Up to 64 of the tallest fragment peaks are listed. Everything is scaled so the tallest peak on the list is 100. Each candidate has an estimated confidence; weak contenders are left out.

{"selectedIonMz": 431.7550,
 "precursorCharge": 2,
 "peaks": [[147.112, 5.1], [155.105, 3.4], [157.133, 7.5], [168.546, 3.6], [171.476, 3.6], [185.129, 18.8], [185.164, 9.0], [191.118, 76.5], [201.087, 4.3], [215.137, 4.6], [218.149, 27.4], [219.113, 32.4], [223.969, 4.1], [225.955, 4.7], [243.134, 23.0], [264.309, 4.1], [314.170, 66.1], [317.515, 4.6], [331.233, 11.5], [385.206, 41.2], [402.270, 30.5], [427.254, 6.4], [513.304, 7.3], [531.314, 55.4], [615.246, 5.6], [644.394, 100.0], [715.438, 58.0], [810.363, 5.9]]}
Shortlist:
#1 FALEALAK (0.50)
#2 FAIEALAK (0.50)
The I/L forms fit the peaks equally well.
Annotation (best match):
- y1+, 147.11
- int(AL-CO), 157.13
- int(AL), 185.13
- a2+, 191.12
- int(EA), 201.09
- int(LE-CO), 215.14
- y2+, 218.15
- b2+, 219.11
- int(LE), 243.13
- int(ALE), 314.17
- y3+, 331.23
- int(ALEA), 385.21
- y4+, 402.27
- int(LEAL), 427.25
- y5-H2O+, 513.30
- y5+, 531.31
- y6+, 644.39
- y7+, 715.44

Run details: Source species: Homo sapiens. Sample conditions: strain: LS174T; material: colon epithelial cell line. The proteins had been digested by trypsin. The mass spectrometer was Q Exactive. The software merged each recognised isotope cluster into one peak at charge 1.